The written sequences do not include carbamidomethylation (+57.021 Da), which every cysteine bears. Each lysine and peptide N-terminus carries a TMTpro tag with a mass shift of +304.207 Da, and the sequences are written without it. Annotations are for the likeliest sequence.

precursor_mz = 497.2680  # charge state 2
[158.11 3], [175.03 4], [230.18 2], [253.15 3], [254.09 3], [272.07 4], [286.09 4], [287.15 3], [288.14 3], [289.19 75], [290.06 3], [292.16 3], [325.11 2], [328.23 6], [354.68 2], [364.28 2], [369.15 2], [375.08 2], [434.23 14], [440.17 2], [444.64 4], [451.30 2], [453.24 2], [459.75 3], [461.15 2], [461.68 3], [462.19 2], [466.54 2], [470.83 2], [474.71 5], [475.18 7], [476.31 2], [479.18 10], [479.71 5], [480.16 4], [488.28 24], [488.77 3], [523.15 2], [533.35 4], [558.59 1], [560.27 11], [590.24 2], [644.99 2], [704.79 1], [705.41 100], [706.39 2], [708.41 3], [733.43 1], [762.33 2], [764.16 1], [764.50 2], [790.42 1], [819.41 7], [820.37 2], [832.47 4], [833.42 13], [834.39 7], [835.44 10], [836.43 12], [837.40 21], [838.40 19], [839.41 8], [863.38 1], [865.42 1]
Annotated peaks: 158.11 -> y1-NH3; 175.03 -> y1; 289.19 -> y3; 434.23 -> b1; 488.28 -> precursor-H2O++; 533.35 -> b2; 560.27 -> y6; 705.41 -> b4; 706.39 -> b4 M+1; 762.33 -> b5; 819.41 -> b6; 820.37 -> b6 M+1
Top candidate: EVGDGGR
Est. probability: 0.99
Modifications: only the fixed ones | Elemental formula: C34[13C]7H69N11[15N]2O15 | Theoretical neutral mass: 992.5212 Da | Share of listed intensity explained: 54% | Cleavages seen: 5 of 6 | Protein match: Dimethylglycine oxidase (KY5_1140, A0A291Q3R3) | Position in protein: 184-190 | Precursor neutral mass: 992.521 Da | Order not shown by the fragments: G3-D4

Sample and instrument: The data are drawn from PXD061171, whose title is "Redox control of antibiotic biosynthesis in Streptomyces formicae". In terms of species, the sample is from Streptomyces formicae. Recorded for this sample: material: whole-cell biomass; medium: SFM agar; time: 5 days growth. Protease: trypsin. Spectra were recorded on Orbitrap Eclipse using CID fragmentation. Fragment masses are of low resolution, good to about 0.5 m/z.